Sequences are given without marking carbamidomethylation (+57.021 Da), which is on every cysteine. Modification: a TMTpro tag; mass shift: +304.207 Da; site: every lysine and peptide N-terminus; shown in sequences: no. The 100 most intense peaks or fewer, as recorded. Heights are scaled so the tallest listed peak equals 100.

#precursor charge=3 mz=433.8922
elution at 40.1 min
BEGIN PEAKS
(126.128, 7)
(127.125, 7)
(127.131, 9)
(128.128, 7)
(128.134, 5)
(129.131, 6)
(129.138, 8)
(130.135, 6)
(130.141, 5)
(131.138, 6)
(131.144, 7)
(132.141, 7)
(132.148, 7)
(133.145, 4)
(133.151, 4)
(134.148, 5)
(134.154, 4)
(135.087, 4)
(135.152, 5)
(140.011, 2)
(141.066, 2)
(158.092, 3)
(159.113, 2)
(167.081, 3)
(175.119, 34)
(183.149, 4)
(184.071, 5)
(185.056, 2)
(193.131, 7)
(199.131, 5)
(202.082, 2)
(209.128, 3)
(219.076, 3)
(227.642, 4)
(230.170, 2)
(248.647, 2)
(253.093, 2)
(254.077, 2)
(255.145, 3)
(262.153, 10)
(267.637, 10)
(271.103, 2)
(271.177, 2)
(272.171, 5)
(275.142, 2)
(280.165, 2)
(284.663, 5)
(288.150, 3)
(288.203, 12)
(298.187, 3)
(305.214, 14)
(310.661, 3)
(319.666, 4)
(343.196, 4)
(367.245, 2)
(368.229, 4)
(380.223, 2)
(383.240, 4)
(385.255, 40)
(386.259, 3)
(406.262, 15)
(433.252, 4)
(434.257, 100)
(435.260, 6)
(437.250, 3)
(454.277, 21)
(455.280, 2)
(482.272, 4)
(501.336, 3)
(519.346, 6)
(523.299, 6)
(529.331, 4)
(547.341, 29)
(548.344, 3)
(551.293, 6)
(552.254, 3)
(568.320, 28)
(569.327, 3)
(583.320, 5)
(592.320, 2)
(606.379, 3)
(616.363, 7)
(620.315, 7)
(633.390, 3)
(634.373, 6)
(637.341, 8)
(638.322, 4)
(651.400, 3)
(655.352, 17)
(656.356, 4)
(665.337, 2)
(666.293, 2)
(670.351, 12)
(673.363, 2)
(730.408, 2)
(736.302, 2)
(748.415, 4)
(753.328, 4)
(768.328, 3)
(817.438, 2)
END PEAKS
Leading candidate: ELSNS(ph)PLR (confident, 99%)
Formula: C46[13C]7H92N13[15N]2O20P | Calculated monoisotopic mass: 1298.6556 Da | Precursor mass error: -0.7 ppm | Backbone bonds with an ion: 6 of 7 | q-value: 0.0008 | Measured neutral mass: 1298.655 Da
Fragment annotation:
| m/z | ion |
|---|---|
| 175.119 | y1 |
| 288.203 | y2 |
| 385.255 | y3 |
| 193.131 | y3++ |
| 552.254 | y4 |
| 666.293 | y5 |
| 753.328 | y6 |
| 547.341 | b2 |
| 634.373 | b3 |
| 748.415 | b4 |
| 158.092 | y1-NH3 |
| 271.177 | y2-NH3 |
| 367.245 | y3-H2O |
| 368.229 | y3-NH3 |
| 454.277 | y4-H3PO4 |
| 227.642 | y4-H3PO4++ |
| 568.320 | y5-H3PO4 |
| 284.663 | y5-H3PO4++ |
| 655.352 | y6-H3PO4 |
| 736.302 | y6-NH3 |
| 529.331 | b2-H2O |
| 616.363 | b3-H2O |
| 730.408 | b4-H2O |
| 817.438 | b5-H3PO4 |
| 406.262 | a1 |
| 519.346 | a2 |
| 606.379 | a3 |
| 184.071 | internal SN-H2O |
| 202.082 | internal SN |
| 305.214 | cleaved tag |
| 126.128 | tag reporter |
| 127.125 | tag reporter |
| 127.131 | tag reporter |
| 128.128 | tag reporter |
| 128.134 | tag reporter |
| 129.131 | tag reporter |
| 129.138 | tag reporter |
| 130.135 | tag reporter |
| 130.141 | tag reporter |
| 131.138 | tag reporter |
| 131.144 | tag reporter |
| 132.141 | tag reporter |
| 132.148 | tag reporter |
| 133.145 | tag reporter |
| 133.151 | tag reporter |
| 134.148 | tag reporter |
| 134.154 | tag reporter |
| 135.152 | tag reporter |
| 386.259 | y3 isotope |
| 455.280 | y4-H3PO4 isotope |
| 548.344 | b2 isotope |
| 569.327 | y5-H3PO4 isotope |
| 656.356 | y6-H3PO4 isotope |

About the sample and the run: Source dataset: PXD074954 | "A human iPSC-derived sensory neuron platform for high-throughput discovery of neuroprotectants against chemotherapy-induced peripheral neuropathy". Taxonomy: Homo sapiens. The sample: run type: fraction series; extract: Fe-NTA phosphopeptide enrichment; fraction: 21. Digestion protease: trypsin. Fragmentation was carried out by HCD, with Orbitrap Ascend as the instrument.